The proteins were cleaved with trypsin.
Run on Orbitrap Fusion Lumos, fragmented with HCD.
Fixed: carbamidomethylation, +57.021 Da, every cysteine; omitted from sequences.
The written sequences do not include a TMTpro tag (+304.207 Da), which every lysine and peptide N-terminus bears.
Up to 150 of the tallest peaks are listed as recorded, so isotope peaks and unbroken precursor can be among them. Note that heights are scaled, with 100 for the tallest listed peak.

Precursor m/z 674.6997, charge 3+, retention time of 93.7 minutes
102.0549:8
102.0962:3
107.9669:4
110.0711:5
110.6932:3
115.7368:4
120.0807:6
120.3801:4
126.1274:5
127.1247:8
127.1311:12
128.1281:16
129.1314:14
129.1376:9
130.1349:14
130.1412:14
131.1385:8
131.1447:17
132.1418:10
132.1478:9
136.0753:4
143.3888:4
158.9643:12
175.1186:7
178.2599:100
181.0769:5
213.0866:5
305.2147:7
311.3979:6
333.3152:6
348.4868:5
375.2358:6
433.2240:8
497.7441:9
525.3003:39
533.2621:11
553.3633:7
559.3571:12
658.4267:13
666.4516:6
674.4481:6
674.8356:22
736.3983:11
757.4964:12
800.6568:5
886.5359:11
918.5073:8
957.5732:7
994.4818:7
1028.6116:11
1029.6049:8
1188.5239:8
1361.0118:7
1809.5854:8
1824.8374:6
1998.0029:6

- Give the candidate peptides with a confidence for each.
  {"GYPNEEAAEVVLASLR": "high, 99%"}

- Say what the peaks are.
  175.1186  y1
375.2358  y3
559.3571  y5
658.4267  y6
757.4964  y7
886.5359  y8
957.5732  y9
1028.6116  y10
525.3003  b2
736.3983  b4
994.4818  b6
102.0549  immonium E
136.0753  immonium Y
305.2147  cleaved tag
126.1274  reporter
127.1247  reporter
127.1311  reporter
128.1281  reporter
129.1314  reporter
129.1376  reporter
130.1349  reporter
130.1412  reporter
131.1385  reporter
131.1447  reporter
132.1418  reporter
132.1478  reporter

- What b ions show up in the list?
  b2, b4 and b6.